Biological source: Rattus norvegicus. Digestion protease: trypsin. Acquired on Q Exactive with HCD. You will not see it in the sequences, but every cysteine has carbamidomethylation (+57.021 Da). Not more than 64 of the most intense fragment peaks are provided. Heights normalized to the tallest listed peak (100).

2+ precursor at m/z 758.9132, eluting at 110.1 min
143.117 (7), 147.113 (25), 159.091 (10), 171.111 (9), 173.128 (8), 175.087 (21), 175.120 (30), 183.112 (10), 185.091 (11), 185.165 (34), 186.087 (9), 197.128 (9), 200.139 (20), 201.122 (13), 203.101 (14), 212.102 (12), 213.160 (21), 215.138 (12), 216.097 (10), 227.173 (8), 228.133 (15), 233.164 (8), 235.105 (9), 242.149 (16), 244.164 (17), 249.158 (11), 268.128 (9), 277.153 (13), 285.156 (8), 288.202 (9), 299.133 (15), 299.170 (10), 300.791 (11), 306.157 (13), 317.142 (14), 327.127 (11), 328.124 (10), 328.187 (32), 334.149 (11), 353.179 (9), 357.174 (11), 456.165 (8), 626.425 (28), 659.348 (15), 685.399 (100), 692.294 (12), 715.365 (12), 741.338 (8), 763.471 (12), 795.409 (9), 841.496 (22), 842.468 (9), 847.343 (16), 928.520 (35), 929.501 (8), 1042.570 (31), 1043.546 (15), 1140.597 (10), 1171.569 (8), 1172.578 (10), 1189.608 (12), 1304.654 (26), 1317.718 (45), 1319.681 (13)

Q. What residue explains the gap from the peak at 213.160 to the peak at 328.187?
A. Peak-to-peak difference 115.027; matches aspartate (D), residue mass 115.027.

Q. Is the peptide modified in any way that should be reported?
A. Modifications to report: none.

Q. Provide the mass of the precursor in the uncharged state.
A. M = (m/z − 1.00728) × 2 = 1515.812 Da.

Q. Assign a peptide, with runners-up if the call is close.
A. VLDFNSGVPNSVLR (0.99)

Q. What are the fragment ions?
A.
mz,ion
175.120,y1
185.165,a2
213.160,b2
288.202,y2
299.133,internal-PNS
328.187,b3
685.399,y6
841.496,y8
928.520,y9
1042.570,y10
1304.654,y12

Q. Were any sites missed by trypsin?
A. No missed cleavages.